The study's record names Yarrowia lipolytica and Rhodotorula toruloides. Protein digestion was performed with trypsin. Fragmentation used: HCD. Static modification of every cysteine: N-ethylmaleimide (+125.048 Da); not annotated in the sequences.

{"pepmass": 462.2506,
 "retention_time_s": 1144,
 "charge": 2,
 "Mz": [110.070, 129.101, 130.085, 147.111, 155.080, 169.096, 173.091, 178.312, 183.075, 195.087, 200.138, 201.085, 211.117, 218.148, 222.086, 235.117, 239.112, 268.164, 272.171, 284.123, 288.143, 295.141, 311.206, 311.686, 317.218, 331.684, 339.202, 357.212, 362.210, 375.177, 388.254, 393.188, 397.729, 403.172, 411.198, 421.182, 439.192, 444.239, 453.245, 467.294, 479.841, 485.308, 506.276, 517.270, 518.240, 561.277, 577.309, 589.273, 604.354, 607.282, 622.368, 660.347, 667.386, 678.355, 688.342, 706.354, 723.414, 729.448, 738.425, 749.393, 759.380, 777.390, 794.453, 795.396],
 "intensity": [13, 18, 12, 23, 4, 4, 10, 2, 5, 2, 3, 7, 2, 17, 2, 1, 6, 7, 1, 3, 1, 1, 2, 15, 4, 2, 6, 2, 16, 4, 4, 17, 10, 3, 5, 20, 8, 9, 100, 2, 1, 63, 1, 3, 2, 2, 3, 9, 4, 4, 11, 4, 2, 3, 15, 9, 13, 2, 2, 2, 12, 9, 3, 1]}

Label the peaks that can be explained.
147.111,y_1+ +K
218.148,y_2+ +A
317.218,y_3+ +V
388.254,y_4+ +A
485.308,y_5+ +P
622.368,y_6+ +H
311.686,y_6++
723.414,y_7+ +T
362.210,y_7++
794.453,y_8+ +A
397.729,y_8++
201.085,b_2+ +EA
439.192,b_4+ +TH
607.282,b_6+ +PA
706.354,b_7+ +V
777.390,b_8+ +A
129.101,y_1-H2O+
130.085,y_1-NH3+
200.138,y_2-H2O+
183.075,b_2-H2O+
284.123,b_3-H2O+
421.182,b_4-H2O+
518.240,b_5-H2O+
589.273,b_6-H2O+
295.141,b_6-H2O++
688.342,b_7-H2O+
759.380,b_8-H2O+
173.091,a_2+
411.198,a_4+
678.355,a_7+
749.393,a_8+
453.245,precursor-H2O++
169.096,PA internal
211.117,TH-CO internal
235.117,HP internal
239.112,TH internal
268.164,PAV internal
339.202,PAVA internal
110.070,imm. H

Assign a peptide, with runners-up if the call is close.
1. EATHPAVAK (99%)

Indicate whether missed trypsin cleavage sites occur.
Missed sites: 0.

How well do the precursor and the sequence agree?
m/z calculated: 462.2509. Resulting error: -0.6 ppm.

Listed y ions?
y1, y2, y3, y4, y5, y6, y7 and y8.

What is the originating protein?
Eukaryotic translation initiation factor 3 subunit H (Rt10032_c06g2884, A0A511KES0, Rhodotorula toruloides), residues 361 to 369; it is shared, with other genes numbering 3.